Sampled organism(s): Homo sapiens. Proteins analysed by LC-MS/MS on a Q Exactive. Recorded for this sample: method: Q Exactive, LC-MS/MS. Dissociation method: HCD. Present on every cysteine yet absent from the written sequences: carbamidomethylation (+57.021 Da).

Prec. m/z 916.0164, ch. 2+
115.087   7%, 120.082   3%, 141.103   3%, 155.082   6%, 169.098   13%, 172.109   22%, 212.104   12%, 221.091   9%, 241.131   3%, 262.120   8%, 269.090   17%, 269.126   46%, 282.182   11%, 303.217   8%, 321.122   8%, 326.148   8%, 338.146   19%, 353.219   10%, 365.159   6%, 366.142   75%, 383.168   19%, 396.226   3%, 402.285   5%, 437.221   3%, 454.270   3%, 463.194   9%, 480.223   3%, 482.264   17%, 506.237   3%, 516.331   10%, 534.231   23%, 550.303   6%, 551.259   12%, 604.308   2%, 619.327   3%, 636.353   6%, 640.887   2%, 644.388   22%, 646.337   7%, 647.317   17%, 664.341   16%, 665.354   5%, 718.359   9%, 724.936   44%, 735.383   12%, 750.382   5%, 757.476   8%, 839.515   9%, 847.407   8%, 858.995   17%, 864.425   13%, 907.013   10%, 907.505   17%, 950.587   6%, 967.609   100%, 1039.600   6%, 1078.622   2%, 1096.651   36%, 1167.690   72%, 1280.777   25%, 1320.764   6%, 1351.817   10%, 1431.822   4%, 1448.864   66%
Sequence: GGPGNPALAEPLIQNVRK [high, 99%]
Formula: C80H135N25O24
Calculated monoisotopic mass: 1830.0112 Da
Error: +3.9 ppm
Share of listed intensity explained: 85%
Taxon: Homo sapiens
Order taken from the database: P11-L12, R17-K18
Fragment ions: 967.609 is y8; 366.142 is b5-NH3; 1167.690 is y10; 1448.864 is y13; 269.126 is b4; 724.936 is y13++; 1096.651 is y9; 1280.777 is y11; 534.231 is b7-NH3; 644.388 is y5; 383.168 is b5; 858.995 is y16++; 482.264 is internal PALAE; 907.505 is p-NH3++; 647.317 is b8-NH3; 664.341 is b8; 169.098 is internal PA; 864.425 is b10; 551.259 is b7; 735.383 is b9; 212.104 is b3; 282.182 is internal PAL; 907.013 is p-H2O++; 1351.817 is y12; 353.219 is internal PALA; 516.331 is y4; 718.359 is b9-NH3; 463.194 is b6-NH3; 757.476 is y6; 847.407 is b10-NH3; 326.148 is internal GPGN; 303.217 is y2; 646.337 is b8-H2O; 550.303 is internal PGNPAL; 155.082 is internal GP; 636.353 is a8; 950.587 is y8-NH3; 365.159 is b5-H2O; 402.285 is y3; 396.226 is internal NPAL; 241.131 is a4; 480.223 is b6; 141.103 is internal PA-CO; 640.887 is y11++